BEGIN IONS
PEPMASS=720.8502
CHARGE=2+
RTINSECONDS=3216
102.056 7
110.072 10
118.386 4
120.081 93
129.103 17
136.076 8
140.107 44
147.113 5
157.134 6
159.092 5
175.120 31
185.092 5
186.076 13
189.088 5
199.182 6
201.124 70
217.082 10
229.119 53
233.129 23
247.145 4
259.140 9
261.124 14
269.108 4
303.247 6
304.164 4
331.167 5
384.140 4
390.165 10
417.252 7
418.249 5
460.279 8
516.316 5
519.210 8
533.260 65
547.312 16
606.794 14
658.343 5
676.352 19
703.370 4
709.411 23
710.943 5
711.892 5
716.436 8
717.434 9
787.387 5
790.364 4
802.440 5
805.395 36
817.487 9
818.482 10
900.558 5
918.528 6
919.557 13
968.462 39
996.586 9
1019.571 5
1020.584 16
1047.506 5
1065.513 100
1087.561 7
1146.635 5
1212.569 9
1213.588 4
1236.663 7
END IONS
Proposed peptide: DLFPYEESK[Propionyl]EK (0.90)
Error: +2.6 ppm
Share of listed intensity explained: 65%
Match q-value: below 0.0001
Observed mass: 1439.686 Da
Order taken from the database: D1-L2, K9-E10
Annotation: 102.056 is immonium E, 120.081 is immonium F, 129.103 is y1-H2O, 136.076 is immonium Y, 147.113 is y1, 189.088 is ES-CO internal, 201.124 is a2, 217.082 is ES internal, 229.119 is b2, 233.129 is PY-CO internal, 261.124 is PY internal, 390.165 is PYE internal, 460.279 is y3, 519.210 is PYEE internal, 533.260 is y8 2+, 547.312 is y4, 606.794 is y9 2+, 658.343 is y5-H2O, 676.352 is y5, 787.387 is y6-H2O, 790.364 is PYEESK[Propionyl] internal, 805.395 is y6, 968.462 is y7, 1047.506 is y8-H2O, 1065.513 is y8

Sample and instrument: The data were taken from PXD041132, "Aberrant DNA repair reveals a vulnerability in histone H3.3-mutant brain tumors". The sample analysed here came from Homo sapiens. Recorded for this sample: strain: U2OS; material: cells (histone gel bands from total extract). Digest: trypsin. These are HCD spectra acquired on Q Exactive HF.